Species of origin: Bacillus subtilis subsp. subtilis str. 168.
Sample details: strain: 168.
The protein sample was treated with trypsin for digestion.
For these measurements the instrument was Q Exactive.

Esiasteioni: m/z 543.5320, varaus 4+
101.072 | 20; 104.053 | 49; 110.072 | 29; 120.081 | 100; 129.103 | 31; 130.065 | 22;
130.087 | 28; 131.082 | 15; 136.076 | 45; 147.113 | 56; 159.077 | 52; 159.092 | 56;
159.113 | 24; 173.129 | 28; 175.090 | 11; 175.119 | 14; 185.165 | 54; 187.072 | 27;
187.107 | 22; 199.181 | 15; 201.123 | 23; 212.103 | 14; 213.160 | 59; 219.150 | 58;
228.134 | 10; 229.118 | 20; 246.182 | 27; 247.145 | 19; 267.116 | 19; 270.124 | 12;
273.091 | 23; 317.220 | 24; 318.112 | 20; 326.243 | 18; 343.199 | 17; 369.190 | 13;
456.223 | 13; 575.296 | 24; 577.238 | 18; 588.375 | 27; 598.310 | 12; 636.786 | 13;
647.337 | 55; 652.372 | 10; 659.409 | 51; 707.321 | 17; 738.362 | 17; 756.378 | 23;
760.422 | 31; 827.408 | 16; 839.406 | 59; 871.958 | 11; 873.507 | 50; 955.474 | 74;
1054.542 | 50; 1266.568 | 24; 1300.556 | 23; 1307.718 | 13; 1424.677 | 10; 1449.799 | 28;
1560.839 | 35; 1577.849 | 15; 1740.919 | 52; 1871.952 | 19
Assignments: 101.072 -> imm(Q), 104.053 -> imm(M), 110.072 -> imm(H), 120.081 -> imm(F), 129.103 -> y(1)-H2O+, 130.087 -> y(1)-NH3+, 136.076 -> imm(Y), 147.113 -> y(1)+, 159.113 -> y(3)++, 201.123 -> a(2)+, 229.118 -> b(2)+, 246.182 -> y(2)+, 317.220 -> y(3)+, 318.112 -> int. N[Deamidated]AM, 343.199 -> int. ASAL, 577.238 -> b(5)-NH3+, 588.375 -> y(6)+, 659.409 -> y(7)+, 707.321 -> b(12)++, 1266.568 -> b(11)+, 1307.718 -> y(12)+, 1449.799 -> y(14)+, 1560.839 -> y(15)-NH3+, 1577.849 -> y(15)+, 1740.919 -> y(16)+, 1871.952 -> y(17)+
Possible sequences:
1. LN[Deamidated]AMYQAAHHQFVASALAVK 0.95
PTMs: deamidation on N2 | Formula: C98H151N27O27S | Theoretical neutral mass: 2170.0993 Da | Precursor error: -0.2 ppm | Protein match: Aryl-phospho-beta-D-glucosidase BglH (bglH, P40740) | Neutral mass: 2170.099 Da